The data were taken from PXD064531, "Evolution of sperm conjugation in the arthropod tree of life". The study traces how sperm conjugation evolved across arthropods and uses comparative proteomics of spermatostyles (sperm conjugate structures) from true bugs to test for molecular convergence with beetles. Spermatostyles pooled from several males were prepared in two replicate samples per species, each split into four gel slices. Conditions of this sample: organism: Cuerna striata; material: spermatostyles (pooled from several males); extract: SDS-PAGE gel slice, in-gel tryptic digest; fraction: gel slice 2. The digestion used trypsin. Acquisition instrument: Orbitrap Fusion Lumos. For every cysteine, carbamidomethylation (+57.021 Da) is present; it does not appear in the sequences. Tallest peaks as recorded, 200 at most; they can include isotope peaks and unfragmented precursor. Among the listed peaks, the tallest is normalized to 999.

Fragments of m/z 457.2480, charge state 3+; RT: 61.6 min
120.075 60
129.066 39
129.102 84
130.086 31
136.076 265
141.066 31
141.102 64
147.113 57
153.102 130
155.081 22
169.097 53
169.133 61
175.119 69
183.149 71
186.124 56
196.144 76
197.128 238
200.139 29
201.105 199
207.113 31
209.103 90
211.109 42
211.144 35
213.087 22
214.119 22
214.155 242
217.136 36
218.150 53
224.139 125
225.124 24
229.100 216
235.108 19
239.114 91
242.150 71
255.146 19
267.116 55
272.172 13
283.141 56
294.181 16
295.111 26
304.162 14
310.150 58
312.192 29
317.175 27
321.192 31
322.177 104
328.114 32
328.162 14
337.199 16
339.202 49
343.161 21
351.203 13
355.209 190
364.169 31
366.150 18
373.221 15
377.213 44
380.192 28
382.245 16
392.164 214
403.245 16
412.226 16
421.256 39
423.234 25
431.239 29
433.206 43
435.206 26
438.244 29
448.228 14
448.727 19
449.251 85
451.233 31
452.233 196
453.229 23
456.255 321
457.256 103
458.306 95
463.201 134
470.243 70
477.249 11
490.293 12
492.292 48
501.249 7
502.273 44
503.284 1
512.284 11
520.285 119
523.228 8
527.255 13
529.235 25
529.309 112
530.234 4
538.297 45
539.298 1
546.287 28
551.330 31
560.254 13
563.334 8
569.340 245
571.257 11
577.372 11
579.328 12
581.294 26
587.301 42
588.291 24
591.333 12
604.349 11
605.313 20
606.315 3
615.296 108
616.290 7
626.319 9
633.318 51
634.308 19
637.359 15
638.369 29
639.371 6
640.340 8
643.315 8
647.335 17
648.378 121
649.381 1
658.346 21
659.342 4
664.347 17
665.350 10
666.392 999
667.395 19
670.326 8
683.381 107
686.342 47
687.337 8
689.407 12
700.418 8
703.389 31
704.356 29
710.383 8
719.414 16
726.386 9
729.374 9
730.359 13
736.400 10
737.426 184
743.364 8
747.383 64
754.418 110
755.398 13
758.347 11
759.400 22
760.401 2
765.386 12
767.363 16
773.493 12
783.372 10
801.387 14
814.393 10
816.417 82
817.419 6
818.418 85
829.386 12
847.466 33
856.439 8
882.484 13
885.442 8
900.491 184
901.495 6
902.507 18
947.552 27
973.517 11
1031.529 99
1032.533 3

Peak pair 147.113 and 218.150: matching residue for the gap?
Between the peaks lies a gap of 71.037, matching alanine (A), for which the residue mass is 71.037.

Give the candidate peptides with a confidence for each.
QLPMYAPLTHAK
Confidence: 0.99
Competing matches: none

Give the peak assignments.
129.102 is y1-H2O | 130.086 is y1-NH3 | 136.076 is immonium Y | 141.102 is int(AP-CO) | 147.113 is y1 | 169.097 is int(AP) | 183.149 is int(LP-CO) | 200.139 is y2-H2O | 201.105 is int(PM-CO) | 207.113 is int(YA-CO) | 209.103 is int(HA) | 211.144 is int(LP) | 214.155 is a2 | 218.150 is y2 | 224.139 is b2-H2O | 225.124 is b2-NH3 | 229.100 is int(PM) | 235.108 is int(YA) | 239.114 is int(TH) | 242.150 is b2 | 267.116 is int(MY-CO) | 294.181 is int(PLT-H2O) | 295.111 is int(MY) | 310.150 is int(THA) | 312.192 is int(PLT) | 321.192 is b3-H2O | 322.177 is b3-NH3 | 337.199 is y3-H2O | 339.202 is b3 | 355.209 is y3 | 366.150 is int(MYA) | 392.164 is int(PMY) | 423.234 is int(LTHA) | 438.244 is y4-H2O | 449.251 is int(PLTH) | 452.233 is b4-H2O | 463.201 is int(PMYA) | 470.243 is b4 | 520.285 is int(PLTHA) | 551.330 is y5-H2O | 560.254 is int(PMYAP) | 569.340 is y5 | 615.296 is b5-H2O | 648.378 is y6-H2O | 649.381 is y6-H2O iso1 | 666.392 is y6 | 667.395 is y6 iso1 | 719.414 is y7-H2O | 737.426 is y7 | 882.484 is y8-H2O | 900.491 is y8 | 901.495 is y8 iso1 | 1031.529 is y9 | 1032.533 is y9 iso1

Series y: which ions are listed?
y1, y2, y3, y5, y6, y7, y8 and y9.

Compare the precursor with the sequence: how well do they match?
Calculated m/z 457.2481 implies an error of -0.2 ppm.

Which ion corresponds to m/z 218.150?
m/z 218.150 is labelled y2, which refers to the last 2 residues (AK), charge 1+.